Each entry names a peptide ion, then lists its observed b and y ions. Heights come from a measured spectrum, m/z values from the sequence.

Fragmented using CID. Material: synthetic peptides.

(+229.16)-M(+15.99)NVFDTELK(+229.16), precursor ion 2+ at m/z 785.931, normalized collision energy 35
376.276 / 0.20 y1
377.206 / 0.05 b1
489.360 / 0.27 y2
491.249 / 0.04 b2
590.317 / 0.13 b3
618.402 / 0.08 y3
719.450 / 1.00 y4
737.385 / 0.08 b4
834.477 / 0.14 y5
852.412 / 0.54 b5
953.460 / 0.03 b6
981.545 / 0.24 y6
1080.614 / 0.07 y7
1082.503 / 0.14 b7
1194.657 / 0.13 y8
1195.587 / 0.15 b8

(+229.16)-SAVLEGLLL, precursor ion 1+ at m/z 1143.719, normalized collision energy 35
388.239 / 0.04 b2
487.308 / 0.13 b3
600.392 / 0.11 b4
729.434 / 0.29 b5
786.456 / 0.29 b6
899.540 / 0.86 b7
1012.624 / 1.00 b8

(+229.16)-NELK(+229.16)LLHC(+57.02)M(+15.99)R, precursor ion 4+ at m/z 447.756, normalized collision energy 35
310.126 / 0.18 y4^2+
436.280 / 0.18 b7^3+
439.256 / 0.14 y8^3+
472.302 / 0.86 b4^2+
473.256 / 0.18 b2
482.185 / 0.18 y3
489.623 / 0.09 b8^3+
528.845 / 1.00 b5^2+
585.387 / 0.55 b6^2+
586.340 / 0.27 b3
619.244 / 0.32 y4

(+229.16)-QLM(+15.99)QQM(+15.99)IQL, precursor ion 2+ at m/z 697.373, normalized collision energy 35
618.348 / 0.50 b3
874.465 / 0.25 b5
1021.501 / 0.50 b6
1134.585 / 1.00 b7

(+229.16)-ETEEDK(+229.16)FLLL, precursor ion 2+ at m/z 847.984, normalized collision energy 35
359.213 / 0.06 b1
460.260 / 0.03 b2
505.338 / 0.02 y4
553.837 / 0.17 y7^2+
589.303 / 0.07 b3
595.819 / 0.11 b6^2+
618.358 / 0.06 y8^2+
668.882 / 0.06 y9^2+
669.353 / 0.36 b7^2+
718.346 / 0.09 b4
725.895 / 1.00 b8^2+
782.437 / 0.93 b9^2+
833.373 / 0.43 b5
862.596 / 0.36 y5
977.623 / 0.08 y6
1106.666 / 0.07 y7
1190.630 / 0.02 b6
1235.708 / 0.04 y8
1336.756 / 0.08 y9
1337.699 / 0.05 b7

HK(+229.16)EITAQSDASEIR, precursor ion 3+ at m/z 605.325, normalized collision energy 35
175.119 / 0.04 y1
248.166 / 0.56 b2^2+
288.203 / 0.62 y2
312.687 / 0.39 b3^2+
369.229 / 0.69 b4^2+
417.246 / 0.05 y3
419.753 / 0.38 b5^2+
453.220 / 0.03 y8^2+
455.271 / 0.44 b6^2+
488.738 / 0.03 y9^2+
495.324 / 0.20 b2
504.278 / 0.16 y4
519.301 / 0.63 b7^2+
539.262 / 0.14 y10^2+
562.817 / 0.39 b8^2+
575.315 / 0.50 y5
595.804 / 0.07 y11^2+
620.330 / 0.32 b9^2+
624.367 / 0.04 b3
655.849 / 0.22 b10^2+
660.326 / 0.03 y12^2+
690.342 / 0.29 y6
699.365 / 0.07 b11^2+
737.451 / 0.06 b4
763.886 / 1.00 b12^2+
777.374 / 0.50 y7
820.428 / 0.22 b13^2+
838.498 / 0.13 b5
905.432 / 0.29 y8
909.536 / 0.05 b6
976.469 / 0.31 y9
1037.594 / 0.03 b7
1077.517 / 0.44 y10
1190.601 / 0.03 y11
1319.644 / 0.07 y12

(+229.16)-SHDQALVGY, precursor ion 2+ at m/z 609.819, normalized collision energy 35
182.081 / 0.01 y1
239.103 / 0.02 y2
338.171 / 0.05 y3
349.177 / 0.04 b4^2+
384.696 / 0.26 b5^2+
441.238 / 1.00 b6^2+
451.255 / 0.02 y4
454.261 / 0.01 b2
490.772 / 0.59 b7^2+
519.282 / 0.32 b8^2+
569.288 / 0.02 b3
697.347 / 0.02 b4
768.384 / 0.05 b5
881.468 / 0.17 b6
980.536 / 0.02 b7

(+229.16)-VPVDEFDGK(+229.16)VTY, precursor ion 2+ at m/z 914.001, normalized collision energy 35
329.239 / 0.26 b1
525.360 / 0.02 b3
640.387 / 0.35 b4
723.406 / 0.14 b9^2+
739.455 / 0.03 y4
749.885 / 0.14 y11^2+
769.429 / 0.09 b5
772.940 / 0.21 b10^2+
796.477 / 1.00 y5
823.464 / 0.18 b11^2+
1031.525 / 0.62 b7
1058.572 / 0.10 y7
1088.546 / 0.01 b8
1187.615 / 0.30 y8
1302.641 / 0.06 y9
1401.710 / 0.02 y10
1498.763 / 0.63 y11

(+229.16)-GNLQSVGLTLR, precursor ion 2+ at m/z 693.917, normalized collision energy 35
287.192 / 0.14 b1
288.203 / 0.14 y2
373.232 / 0.15 y7^2+
389.251 / 0.14 y3
401.235 / 0.55 b2
493.803 / 0.02 y9^2+
502.335 / 0.09 y4
514.319 / 0.45 b3
559.356 / 0.70 y5
642.377 / 0.85 b4
658.425 / 0.23 y6
729.409 / 0.54 b5
745.457 / 0.66 y7
828.478 / 1.00 b6
873.515 / 0.59 y8
885.499 / 0.73 b7
986.599 / 0.36 y9
998.583 / 0.73 b8
1099.631 / 0.51 b9
1100.642 / 0.51 y10
1212.715 / 0.39 b10

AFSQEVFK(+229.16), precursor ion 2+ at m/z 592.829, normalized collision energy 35
376.276 / 0.41 y1
440.260 / 0.06 y5^2+
483.777 / 0.18 y6^2+
523.344 / 1.00 y2
563.246 / 0.21 b5
622.413 / 0.35 y3
662.314 / 0.47 b6
751.455 / 0.18 y4
809.383 / 0.24 b7
966.546 / 0.03 y6

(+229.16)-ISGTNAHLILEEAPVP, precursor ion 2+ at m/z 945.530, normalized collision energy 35
512.271 / 0.07 y5
568.835 / 0.08 b9^2+
625.377 / 0.08 b10^2+
689.898 / 0.13 b11^2+
702.398 / 0.01 b5
754.398 / 0.39 y7
773.435 / 0.04 b6
774.407 / 0.01 y15^2+
789.938 / 0.96 b13^2+
838.464 / 0.21 b14^2+
867.482 / 0.03 y8
887.999 / 1.00 b15^2+
910.494 / 0.03 b7
1023.578 / 0.03 b8
1136.662 / 0.07 b9
1249.747 / 0.03 b10
1378.789 / 0.03 b11
1507.832 / 0.02 b12
1578.869 / 0.10 b13

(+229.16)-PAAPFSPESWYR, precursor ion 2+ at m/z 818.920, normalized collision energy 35
327.223 / 0.01 b1
338.182 / 0.01 y2
398.260 / 0.43 b2
469.297 / 0.59 b3
524.262 / 0.02 y3
566.350 / 0.02 b4
584.775 / 0.02 y9^2+
611.294 / 0.35 y4
620.293 / 0.01 y10^2+
713.418 / 0.10 b5
740.336 / 0.04 y5
800.450 / 0.23 b6
837.389 / 0.12 y6
924.421 / 0.08 y7
1026.546 / 0.24 b8
1071.489 / 0.05 y8
1113.578 / 0.10 b9
1168.542 / 1.00 y9
1239.579 / 0.19 y10
1299.657 / 0.03 b10
1310.616 / 0.07 y11
1462.720 / 0.10 b11

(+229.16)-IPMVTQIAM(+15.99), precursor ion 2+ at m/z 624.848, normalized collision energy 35
237.090 / 0.40 y2
343.254 / 0.31 b1
350.174 / 0.18 y3
478.233 / 0.10 y4
571.348 / 0.10 b3
579.281 / 0.23 y5
670.416 / 0.31 b4
678.349 / 0.06 y6
771.464 / 0.13 b5
899.522 / 0.45 b6
906.442 / 0.34 y8
1012.606 / 1.00 b7
1083.643 / 0.77 b8

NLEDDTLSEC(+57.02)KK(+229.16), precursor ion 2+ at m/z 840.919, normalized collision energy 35
376.276 / 0.67 y1
472.204 / 0.02 b4
504.371 / 0.06 y2
587.231 / 0.02 b5
653.285 / 0.05 b11^2+
662.834 / 0.03 y9^2+
664.401 / 0.04 y3
688.278 / 0.02 b6
727.356 / 0.03 y10^2+
783.898 / 0.12 y11^2+
793.444 / 1.00 y4
801.362 / 0.11 b7
880.476 / 0.03 y5
993.560 / 0.04 y6
1209.635 / 0.04 y8
1305.563 / 0.44 b11
1324.662 / 0.04 y9
1453.704 / 0.02 y10